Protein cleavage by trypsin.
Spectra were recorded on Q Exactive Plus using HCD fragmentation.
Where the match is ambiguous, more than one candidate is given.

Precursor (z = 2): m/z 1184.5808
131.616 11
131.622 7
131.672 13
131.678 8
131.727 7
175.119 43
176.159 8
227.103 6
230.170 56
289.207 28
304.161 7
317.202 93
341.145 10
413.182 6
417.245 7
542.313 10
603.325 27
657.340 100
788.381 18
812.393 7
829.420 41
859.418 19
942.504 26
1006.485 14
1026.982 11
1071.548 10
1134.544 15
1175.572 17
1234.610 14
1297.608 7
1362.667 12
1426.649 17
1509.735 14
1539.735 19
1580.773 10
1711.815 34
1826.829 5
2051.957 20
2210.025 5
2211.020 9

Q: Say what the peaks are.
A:
- 175.119: y1
- 227.103: int(PE)
- 230.170: tag ion
- 289.207: a1
- 304.161: y2
- 317.202: b1
- 341.145: int(PQD)
- 413.182: int(PEW)
- 417.245: y3
- 542.313: b3
- 603.325: y4
- 657.340: b4
- 788.381: b5
- 812.393: y6-NH3
- 829.420: y6
- 859.418: b6
- 942.504: y7
- 1006.485: b7
- 1071.548: y8
- 1134.544: b8
- 1175.572: parent-H2O 2+
- 1234.610: y9
- 1297.608: b9
- 1362.667: y10
- 1426.649: b10
- 1509.735: y11
- 1539.735: b11
- 1580.773: y12
- 1711.815: y13
- 1826.829: y14
- 2051.957: y16

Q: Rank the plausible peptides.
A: (tmt)-SPQDMAFQYELPEWLER
Estimated probability: 0.99
Competing matches: nothing close

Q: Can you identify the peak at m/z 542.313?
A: The signal at m/z 542.313 is annotated b3: the first 3 residues (SPQ), charge 1+.